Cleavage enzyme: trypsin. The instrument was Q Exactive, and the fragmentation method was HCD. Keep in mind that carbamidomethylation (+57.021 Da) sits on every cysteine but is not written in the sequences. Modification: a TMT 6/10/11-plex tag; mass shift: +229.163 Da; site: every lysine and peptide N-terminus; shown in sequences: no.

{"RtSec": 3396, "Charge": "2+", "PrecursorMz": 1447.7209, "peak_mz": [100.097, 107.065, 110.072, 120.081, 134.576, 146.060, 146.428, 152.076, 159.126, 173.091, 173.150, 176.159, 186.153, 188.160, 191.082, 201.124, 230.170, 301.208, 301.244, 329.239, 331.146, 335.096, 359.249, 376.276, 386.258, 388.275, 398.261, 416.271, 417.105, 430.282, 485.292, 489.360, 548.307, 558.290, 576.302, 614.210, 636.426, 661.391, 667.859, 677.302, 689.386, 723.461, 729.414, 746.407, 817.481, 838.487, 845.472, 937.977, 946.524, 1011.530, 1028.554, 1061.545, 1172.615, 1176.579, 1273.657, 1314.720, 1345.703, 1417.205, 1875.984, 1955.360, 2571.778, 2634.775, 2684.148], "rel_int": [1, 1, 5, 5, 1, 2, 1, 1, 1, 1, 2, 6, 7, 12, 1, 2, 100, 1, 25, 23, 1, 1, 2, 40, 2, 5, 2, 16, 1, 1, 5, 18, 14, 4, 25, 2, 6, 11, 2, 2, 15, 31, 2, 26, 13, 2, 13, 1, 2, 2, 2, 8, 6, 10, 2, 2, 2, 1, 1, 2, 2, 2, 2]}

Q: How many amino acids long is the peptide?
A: A total of 23 residues.

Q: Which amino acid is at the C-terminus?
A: Lysine (K).

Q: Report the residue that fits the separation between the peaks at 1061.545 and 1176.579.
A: Observed difference: 115.034. Matching residue: aspartate (D). Residue mass: 115.027.

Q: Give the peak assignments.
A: 120.081 -> Imm-F, 173.091 -> internal AT, 201.124 -> internal VT, 230.170 -> whole tag, 301.244 -> a1, 329.239 -> b1, 331.146 -> internal CLG, 359.249 -> y1-NH3, 376.276 -> y1, 388.275 -> a2, 398.261 -> b2-H2O, 416.271 -> b2, 489.360 -> y2, 548.307 -> a3, 558.290 -> b3-H2O, 576.302 -> b3, 636.426 -> y3, 661.391 -> a4, 689.386 -> b4, 723.461 -> y4, 746.407 -> b5, 817.481 -> a6, 838.487 -> y5, 845.472 -> b6, 946.524 -> b7, 1011.530 -> y6-NH3, 1028.554 -> y6, 1061.545 -> b8, 1172.615 -> y8, 1176.579 -> b9, 1273.657 -> y9

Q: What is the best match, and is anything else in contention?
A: VSCLGVTDDGM(ox)AVATGSW(kyn)DSFLK (fairly high)

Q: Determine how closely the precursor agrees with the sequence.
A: The error is +1.0 ppm, given a calculated m/z of 1447.7194.

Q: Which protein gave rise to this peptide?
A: Guanine nucleotide-binding protein G(I)/G(S)/G(T) subunit beta-2 (Gnb2, P62880), residues 315 to 337; the same sequence is also encoded elsewhere (other genes: 1).

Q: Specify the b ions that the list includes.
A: b1, b2, b3, b4, b5, b6, b7, b8 and b9.